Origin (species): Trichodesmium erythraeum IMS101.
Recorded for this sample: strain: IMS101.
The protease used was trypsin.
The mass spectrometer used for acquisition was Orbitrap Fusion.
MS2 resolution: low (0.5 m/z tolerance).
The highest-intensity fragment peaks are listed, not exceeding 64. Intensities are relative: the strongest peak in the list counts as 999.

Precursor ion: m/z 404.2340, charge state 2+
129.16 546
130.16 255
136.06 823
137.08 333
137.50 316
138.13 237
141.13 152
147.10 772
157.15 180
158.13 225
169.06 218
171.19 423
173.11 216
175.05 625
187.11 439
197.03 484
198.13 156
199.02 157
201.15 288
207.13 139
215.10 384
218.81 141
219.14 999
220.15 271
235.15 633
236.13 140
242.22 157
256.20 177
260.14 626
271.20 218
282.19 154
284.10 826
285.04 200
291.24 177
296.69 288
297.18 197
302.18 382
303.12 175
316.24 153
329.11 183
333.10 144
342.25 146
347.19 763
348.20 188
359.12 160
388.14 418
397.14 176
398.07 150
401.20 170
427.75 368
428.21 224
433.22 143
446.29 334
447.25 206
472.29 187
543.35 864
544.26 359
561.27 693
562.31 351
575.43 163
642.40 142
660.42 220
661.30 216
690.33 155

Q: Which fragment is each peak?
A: y1 at 147.10; y2 at 260.14; y3 at 347.19; y4 at 446.29; y5 at 561.27; y6 at 660.42; y4-H2O at 428.21; y6-H2O at 642.40; a2 at 219.14

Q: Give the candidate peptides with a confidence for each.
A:
#1 FVDVSLK 99%